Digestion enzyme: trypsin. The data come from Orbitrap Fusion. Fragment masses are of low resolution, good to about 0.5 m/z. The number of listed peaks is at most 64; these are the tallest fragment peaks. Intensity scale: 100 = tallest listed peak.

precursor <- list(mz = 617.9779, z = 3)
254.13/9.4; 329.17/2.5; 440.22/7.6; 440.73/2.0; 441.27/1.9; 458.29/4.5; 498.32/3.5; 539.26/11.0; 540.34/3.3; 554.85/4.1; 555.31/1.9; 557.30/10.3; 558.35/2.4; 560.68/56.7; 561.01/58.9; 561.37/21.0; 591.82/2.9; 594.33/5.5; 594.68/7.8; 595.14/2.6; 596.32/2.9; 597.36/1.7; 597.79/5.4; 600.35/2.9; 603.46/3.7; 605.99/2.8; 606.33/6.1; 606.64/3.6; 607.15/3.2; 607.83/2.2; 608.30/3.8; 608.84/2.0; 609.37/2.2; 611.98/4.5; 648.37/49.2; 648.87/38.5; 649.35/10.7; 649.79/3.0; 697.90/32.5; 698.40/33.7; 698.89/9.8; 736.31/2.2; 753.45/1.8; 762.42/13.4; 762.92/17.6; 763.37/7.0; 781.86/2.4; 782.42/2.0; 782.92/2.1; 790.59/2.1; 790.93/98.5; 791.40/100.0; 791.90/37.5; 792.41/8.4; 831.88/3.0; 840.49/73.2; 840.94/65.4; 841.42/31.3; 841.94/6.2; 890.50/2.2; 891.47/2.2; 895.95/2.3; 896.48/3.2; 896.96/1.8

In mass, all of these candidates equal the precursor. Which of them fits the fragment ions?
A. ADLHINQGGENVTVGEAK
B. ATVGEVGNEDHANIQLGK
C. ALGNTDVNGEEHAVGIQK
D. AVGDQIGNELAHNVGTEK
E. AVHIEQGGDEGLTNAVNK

B fits best.

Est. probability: 0.99
Assigned peaks:
y9 2+: 498.32
y13 2+: 697.90
y14 2+: 762.42
y15 2+: 790.93
y16 2+: 840.49
y16 3+: 561.01
b4: 329.17
b5: 458.29
b6: 557.30
b3-H2O: 254.13
b5-H2O: 440.22
b6-H2O: 539.26
b7-H2O: 596.32